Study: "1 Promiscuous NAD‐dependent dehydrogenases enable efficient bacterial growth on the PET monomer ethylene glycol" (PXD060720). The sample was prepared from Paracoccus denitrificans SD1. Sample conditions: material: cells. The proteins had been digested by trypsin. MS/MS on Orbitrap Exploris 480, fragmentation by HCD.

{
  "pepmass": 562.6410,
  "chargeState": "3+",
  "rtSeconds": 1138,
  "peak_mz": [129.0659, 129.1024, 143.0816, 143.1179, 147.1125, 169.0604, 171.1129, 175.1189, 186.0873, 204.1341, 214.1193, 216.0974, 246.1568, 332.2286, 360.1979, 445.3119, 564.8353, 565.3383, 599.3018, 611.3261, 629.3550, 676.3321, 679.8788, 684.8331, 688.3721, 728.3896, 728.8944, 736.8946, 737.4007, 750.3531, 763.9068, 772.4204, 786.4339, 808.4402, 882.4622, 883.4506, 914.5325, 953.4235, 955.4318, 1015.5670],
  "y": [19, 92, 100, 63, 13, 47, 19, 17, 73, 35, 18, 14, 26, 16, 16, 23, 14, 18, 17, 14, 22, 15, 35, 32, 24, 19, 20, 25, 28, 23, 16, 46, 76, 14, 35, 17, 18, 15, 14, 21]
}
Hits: {"AAANTELTKPEDIKGK": "99%"}
Modifications: none
Mass error: +1.0 ppm
Explained intensity: 68%
Cleavages seen: 12 of 15
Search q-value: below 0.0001
Source protein: Amino acid ABC transporter substrate-binding protein, PAAT family (Pden_0716, A1AZY4)
Precursor neutral mass: 1684.901 Da
Annotated peaks: b(2)+ 143.0816, y(1)-H2O+ 129.1024, y(7)+ 786.4339, internal-AN 186.0873, y(14)++ 772.4204, y(12)++ 679.8788, y(2)+ 204.1341, b(9)-H2O+ 882.4622, y(13)++ isotope 737.4007, y(13)++ 736.8946, y(4)+ 445.3119, y(11)++ 629.3550, y(9)+ 1015.5670, y(13)-NH3++ isotope 728.8944, y(13)-NH3++ 728.3896, b(3)+ 214.1193, y(10)++ isotope 565.3383, y(8)+ 914.5325, b(9)-NH3+ 883.4506, y(3)+ 332.2286, y(14)-NH3++ 763.9068, internal-NT 216.0974, y(10)++ 564.8353, y(1)+ 147.1125